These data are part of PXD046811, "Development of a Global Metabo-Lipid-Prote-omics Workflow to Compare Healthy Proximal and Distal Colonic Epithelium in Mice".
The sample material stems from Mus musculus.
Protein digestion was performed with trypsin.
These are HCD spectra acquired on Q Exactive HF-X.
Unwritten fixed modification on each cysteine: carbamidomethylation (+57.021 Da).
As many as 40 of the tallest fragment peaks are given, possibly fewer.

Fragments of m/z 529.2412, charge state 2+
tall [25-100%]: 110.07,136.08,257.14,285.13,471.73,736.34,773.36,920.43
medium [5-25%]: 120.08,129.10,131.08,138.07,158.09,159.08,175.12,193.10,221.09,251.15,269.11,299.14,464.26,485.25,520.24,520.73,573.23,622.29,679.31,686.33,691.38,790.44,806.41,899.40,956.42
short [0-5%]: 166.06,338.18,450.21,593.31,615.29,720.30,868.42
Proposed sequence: TGYGGGFNER (0.85)
Modifications: none
Molecular formula: C45H64N14O16
Monoisotopic mass: 1056.4625 Da
Mass error: +5.1 ppm
Intensity explained: 37%
Peak labels: {"Imm-F": 120.08, "a2": 131.08, "Imm-Y": 136.08, "y1-NH3": 158.09, "b2": 159.08, "y1": 175.12, "y8^2+": 450.21, "parent-H2O^2+": 520.24, "parent-NH3^2+": 520.73, "y5": 622.29, "y6": 679.31, "y7": 736.34, "y8": 899.40, "y9": 956.42}